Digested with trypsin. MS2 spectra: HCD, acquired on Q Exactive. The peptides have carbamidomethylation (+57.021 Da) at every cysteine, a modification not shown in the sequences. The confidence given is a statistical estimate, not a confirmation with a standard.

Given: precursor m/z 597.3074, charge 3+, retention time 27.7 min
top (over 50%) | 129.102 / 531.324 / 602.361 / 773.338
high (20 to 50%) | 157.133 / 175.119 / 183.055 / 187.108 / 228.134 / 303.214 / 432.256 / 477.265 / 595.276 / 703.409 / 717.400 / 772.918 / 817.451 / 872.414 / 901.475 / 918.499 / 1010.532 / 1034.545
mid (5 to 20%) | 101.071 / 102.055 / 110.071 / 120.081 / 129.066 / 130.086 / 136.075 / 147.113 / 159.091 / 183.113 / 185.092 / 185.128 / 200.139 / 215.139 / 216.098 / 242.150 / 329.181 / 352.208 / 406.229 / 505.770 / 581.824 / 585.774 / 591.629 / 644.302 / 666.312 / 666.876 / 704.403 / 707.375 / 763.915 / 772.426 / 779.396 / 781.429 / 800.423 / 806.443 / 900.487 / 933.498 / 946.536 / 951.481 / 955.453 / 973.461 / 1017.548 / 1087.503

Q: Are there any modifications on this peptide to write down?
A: No reportable modification.

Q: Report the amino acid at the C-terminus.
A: That is arginine (R).

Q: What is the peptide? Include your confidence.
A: KAEWEEVTNTAVEKR (confidence 99%)

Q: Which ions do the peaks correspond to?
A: immonium E 102.055, immonium W 159.091, y1 175.119, b2-NH3 183.113, b2 200.139, int(TN) 216.098, y2 303.214, b3 329.181, y6++ 352.208, y3 432.256, y4 531.324, b10-H2O++ 585.774, prec-NH3+++ 591.629, y5 602.361, b5 644.302, y6 703.409, y7-NH3 800.423, y7 817.451, b7 872.414, y8-H2O 900.487, y8-NH3 901.475, y8 918.499, b8-H2O 955.453, b8 973.461, b9 1087.503
Another precursor seems to contribute: AIGFVM[+15.9949]VDAKK (2+), giving y1 147.113, b2 185.128, b3 242.150, y6 707.375, y7 806.443, y9 1010.532